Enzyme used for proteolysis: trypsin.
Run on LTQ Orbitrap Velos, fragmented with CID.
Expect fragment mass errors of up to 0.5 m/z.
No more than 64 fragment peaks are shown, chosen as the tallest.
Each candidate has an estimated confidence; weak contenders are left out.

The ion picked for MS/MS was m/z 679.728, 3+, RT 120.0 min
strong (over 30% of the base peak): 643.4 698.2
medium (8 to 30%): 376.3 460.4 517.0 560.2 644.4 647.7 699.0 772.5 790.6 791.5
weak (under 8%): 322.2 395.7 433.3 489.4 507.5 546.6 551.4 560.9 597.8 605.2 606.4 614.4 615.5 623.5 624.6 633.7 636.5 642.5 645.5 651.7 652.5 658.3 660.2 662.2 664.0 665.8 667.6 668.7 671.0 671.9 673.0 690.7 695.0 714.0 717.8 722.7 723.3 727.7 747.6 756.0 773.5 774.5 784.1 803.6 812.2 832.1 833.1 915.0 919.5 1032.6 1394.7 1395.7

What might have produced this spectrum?
* [TMT6plex]-TNPMVFLSQFPLGK[TMT6plex]: very strong

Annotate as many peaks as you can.
376.3 (y1), 433.3 (y2), 546.6 (y3), 643.4 (y4), 790.6 (y5), 772.5 (b5), 919.5 (b6), 1032.6 (b7), 517.0 (b7^2+), 1394.7 (b10), 698.2 (b10^2+), 560.2 (y8^2+ or b8^2+), 644.4 (y4 isotope), 791.5 (y5 isotope), 1395.7 (b10 isotope)

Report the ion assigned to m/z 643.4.
At m/z 643.4: y4, corresponding to the last 4 residues (PLGK), charge 1+.

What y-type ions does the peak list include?
y1, y2, y3, y4 and y5.

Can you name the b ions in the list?
b5, b6, b7 and b10.